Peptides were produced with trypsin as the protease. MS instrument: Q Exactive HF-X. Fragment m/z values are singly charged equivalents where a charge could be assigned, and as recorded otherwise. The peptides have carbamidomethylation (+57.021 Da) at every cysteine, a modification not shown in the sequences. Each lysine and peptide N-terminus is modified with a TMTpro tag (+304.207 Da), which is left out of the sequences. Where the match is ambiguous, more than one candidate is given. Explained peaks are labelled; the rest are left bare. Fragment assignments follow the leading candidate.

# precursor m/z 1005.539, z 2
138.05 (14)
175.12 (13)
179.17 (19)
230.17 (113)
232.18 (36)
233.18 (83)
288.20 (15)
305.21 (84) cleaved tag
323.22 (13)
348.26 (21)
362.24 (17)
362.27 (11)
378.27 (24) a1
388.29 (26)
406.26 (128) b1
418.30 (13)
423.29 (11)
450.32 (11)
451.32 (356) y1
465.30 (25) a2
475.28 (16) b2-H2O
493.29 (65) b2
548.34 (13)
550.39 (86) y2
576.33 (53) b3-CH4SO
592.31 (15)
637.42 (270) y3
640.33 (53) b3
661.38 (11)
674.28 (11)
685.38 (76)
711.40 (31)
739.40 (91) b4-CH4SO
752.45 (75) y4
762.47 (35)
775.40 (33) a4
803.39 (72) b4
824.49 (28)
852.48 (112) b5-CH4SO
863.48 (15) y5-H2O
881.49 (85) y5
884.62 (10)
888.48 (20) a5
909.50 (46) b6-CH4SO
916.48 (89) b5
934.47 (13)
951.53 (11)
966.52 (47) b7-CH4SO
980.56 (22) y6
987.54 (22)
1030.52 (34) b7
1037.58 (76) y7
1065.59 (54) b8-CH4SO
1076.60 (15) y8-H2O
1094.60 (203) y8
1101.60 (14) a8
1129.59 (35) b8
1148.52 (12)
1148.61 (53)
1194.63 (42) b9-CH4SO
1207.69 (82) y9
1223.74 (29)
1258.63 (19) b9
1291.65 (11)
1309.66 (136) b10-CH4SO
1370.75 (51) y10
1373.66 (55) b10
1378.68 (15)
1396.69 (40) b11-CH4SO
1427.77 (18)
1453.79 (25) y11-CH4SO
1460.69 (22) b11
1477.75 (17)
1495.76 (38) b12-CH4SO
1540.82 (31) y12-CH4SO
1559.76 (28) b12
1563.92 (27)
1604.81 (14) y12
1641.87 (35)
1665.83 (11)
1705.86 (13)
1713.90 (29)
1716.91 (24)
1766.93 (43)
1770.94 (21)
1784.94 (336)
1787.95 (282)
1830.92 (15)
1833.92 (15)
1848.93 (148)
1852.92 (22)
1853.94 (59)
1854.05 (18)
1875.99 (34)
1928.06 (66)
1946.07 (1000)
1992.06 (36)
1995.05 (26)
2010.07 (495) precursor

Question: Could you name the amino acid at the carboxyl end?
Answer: That is lysine (K).

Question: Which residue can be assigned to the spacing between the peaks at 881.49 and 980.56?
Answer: For a gap of 99.07, the match is valine (V), with residue mass 99.07.

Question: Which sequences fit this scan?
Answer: TSM[+15.9949]YLGGVEDSVK
Assignment confidence: 99%